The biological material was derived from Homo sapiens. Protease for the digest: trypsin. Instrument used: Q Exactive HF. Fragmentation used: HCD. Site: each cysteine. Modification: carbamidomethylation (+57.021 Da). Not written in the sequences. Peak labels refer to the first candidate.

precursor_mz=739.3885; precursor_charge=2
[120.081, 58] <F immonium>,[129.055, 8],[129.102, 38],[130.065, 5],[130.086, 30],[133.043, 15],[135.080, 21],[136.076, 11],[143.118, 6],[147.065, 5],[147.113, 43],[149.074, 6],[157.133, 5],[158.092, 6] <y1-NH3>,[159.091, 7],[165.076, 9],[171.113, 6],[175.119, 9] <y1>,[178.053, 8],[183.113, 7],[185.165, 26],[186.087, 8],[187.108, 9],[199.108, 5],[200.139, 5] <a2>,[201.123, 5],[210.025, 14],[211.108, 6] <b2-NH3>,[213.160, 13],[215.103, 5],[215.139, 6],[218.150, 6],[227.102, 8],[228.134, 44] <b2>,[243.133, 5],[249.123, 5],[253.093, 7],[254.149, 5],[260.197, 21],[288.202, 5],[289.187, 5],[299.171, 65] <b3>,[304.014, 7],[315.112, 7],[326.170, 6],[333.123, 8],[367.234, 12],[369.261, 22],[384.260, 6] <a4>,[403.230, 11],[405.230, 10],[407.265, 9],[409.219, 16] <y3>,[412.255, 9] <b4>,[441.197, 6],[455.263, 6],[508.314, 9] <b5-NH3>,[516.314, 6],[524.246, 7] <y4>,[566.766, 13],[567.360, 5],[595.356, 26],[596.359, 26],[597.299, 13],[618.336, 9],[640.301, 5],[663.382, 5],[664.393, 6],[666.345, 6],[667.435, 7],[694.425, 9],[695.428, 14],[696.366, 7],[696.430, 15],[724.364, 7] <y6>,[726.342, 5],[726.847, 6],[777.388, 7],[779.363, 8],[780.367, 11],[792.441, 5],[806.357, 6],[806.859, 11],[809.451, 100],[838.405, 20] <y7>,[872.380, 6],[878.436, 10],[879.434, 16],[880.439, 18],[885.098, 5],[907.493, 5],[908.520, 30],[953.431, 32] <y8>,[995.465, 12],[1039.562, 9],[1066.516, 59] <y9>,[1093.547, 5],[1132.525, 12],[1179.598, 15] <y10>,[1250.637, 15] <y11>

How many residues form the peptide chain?
The peptide is 13 residues long.

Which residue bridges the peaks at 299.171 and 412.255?
Spacing 113.084 -> leucine or isoleucine (L/I), residue mass 113.084.

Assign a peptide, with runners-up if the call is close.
{"INAILDNSLDFSR": "near certain"}

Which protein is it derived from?
Cytoplasmic polyadenylation element-binding protein 1 (CPEB1, Q9BZB8), residues 36 to 48.

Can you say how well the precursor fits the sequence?
The calculated m/z comes out at 739.3859, for an error of +3.5 ppm.

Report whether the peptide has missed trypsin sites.
Zero missed sites.